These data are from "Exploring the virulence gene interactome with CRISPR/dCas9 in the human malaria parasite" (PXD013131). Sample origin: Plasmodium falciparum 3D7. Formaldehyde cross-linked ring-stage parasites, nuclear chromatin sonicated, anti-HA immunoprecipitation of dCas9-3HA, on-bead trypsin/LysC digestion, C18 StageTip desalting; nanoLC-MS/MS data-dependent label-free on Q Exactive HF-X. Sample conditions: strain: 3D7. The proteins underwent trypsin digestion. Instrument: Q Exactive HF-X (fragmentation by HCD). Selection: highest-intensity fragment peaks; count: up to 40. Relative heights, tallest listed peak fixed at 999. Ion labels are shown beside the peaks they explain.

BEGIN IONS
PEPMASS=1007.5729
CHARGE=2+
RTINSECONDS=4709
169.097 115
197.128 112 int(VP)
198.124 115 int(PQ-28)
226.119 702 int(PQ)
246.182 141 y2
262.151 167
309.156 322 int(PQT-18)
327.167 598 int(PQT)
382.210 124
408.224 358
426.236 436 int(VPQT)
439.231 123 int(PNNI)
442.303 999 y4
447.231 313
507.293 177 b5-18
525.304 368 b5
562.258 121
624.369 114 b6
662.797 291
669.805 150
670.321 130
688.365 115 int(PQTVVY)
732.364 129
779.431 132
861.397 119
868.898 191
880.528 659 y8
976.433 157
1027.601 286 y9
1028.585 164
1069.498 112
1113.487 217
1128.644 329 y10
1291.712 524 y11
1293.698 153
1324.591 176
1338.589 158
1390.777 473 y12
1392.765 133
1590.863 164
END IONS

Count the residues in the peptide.
18 residues.

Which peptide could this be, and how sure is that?
VVPQTVVYTFPNNIPVVK
Confidence: confident, 99%
Lower-ranked matches: nothing close

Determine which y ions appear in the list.
y2, y4, y8, y9, y10, y11 and y12.

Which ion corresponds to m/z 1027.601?
That peak, m/z 1027.601, is y9: the last 9 residues (FPNNIPVVK), charge 1+.